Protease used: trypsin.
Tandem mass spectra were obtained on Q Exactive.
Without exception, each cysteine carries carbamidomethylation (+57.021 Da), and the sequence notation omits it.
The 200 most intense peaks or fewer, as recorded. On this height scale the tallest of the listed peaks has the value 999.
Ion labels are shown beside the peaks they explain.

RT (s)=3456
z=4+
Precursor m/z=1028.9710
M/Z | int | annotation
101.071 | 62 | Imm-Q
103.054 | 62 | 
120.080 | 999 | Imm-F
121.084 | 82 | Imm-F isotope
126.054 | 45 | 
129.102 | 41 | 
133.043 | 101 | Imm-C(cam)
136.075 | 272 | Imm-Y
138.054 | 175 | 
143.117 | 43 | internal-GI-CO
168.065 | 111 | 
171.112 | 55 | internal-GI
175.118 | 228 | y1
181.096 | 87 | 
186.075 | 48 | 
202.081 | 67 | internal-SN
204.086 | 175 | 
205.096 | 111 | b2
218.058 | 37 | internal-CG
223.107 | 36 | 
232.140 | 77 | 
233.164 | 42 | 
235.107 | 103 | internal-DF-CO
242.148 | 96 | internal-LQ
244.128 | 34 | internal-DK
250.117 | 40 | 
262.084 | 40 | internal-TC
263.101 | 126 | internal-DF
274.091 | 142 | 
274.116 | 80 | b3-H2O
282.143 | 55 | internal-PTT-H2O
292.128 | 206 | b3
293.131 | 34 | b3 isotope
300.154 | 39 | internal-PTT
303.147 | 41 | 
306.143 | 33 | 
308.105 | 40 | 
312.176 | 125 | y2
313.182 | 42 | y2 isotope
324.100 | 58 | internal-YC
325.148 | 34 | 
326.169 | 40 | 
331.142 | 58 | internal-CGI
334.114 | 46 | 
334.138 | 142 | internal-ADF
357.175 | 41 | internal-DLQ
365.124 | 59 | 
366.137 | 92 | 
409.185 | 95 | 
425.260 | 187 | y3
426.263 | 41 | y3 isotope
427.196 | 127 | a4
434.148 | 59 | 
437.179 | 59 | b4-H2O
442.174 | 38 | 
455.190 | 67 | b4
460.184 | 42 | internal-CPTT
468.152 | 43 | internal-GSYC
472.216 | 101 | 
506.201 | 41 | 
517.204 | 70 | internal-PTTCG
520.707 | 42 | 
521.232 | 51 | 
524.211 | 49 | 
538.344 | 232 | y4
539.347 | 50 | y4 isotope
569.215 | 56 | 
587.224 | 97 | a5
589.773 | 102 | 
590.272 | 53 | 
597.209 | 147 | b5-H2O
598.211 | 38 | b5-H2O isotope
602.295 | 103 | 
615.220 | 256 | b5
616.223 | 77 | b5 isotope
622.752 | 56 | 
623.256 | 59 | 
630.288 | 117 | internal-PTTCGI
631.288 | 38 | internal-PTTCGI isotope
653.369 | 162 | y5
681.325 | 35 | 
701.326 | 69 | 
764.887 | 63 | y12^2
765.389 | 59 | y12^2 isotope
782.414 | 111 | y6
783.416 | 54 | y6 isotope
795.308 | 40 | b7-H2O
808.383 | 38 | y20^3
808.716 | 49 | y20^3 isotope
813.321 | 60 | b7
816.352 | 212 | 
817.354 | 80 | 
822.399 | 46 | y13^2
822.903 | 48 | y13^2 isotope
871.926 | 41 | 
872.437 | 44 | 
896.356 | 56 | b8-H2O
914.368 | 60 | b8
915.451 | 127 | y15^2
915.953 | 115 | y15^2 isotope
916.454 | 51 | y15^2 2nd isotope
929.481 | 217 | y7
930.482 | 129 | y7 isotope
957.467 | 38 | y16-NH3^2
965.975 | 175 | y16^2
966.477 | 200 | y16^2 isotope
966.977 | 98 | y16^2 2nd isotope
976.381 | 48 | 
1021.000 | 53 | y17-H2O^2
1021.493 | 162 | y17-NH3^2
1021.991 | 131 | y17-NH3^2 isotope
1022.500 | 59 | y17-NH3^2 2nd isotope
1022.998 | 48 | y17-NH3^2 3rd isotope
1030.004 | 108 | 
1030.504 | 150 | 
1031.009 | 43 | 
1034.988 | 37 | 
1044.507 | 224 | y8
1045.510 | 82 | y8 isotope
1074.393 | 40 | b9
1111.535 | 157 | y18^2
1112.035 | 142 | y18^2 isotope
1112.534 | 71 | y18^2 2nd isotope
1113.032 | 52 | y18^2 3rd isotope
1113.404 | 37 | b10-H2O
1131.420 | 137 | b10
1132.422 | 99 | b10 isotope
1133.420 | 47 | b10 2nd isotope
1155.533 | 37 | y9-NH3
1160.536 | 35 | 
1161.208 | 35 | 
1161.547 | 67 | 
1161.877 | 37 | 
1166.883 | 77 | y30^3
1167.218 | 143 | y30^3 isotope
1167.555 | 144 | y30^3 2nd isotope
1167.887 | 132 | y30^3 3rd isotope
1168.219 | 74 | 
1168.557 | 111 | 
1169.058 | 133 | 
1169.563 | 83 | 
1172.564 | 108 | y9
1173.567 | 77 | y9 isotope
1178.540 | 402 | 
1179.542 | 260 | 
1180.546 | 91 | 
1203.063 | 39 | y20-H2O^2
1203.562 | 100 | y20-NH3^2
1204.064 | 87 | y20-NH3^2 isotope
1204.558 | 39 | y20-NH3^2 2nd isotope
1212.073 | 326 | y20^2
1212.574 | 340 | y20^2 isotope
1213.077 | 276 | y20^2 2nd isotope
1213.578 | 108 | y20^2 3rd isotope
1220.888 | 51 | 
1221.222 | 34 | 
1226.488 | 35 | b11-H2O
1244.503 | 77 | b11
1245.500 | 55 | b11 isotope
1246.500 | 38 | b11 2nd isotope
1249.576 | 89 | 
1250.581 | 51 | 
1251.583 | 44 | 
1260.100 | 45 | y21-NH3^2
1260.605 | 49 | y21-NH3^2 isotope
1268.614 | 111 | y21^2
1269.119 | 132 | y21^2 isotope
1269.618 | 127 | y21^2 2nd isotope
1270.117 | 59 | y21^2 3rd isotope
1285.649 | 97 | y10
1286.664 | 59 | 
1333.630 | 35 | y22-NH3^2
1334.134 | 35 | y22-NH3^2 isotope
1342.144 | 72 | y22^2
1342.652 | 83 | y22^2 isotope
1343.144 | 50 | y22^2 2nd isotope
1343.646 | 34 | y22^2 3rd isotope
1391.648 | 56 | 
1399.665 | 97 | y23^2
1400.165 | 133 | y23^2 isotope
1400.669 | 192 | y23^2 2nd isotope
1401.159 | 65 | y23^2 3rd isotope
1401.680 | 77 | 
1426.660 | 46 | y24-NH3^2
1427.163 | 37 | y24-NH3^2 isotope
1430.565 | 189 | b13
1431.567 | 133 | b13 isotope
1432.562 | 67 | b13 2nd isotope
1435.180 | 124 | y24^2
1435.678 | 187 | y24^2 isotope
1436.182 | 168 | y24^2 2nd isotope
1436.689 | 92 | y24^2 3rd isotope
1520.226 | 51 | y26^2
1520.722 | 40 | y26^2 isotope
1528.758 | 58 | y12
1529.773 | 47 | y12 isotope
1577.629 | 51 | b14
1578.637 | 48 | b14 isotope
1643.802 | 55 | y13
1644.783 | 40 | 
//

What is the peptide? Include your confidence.
- FGSYCPTTCGIADFLSNYQTSVDKDLQDFEDILHR [confident]

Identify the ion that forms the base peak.
The annotation at m/z 120.080 is Imm-F, which stands for the immonium ion of phenylalanine.

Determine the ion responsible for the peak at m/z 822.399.
m/z 822.399 is y13^2: the last 13 residues (DKDLQDFEDILHR), charge 2+.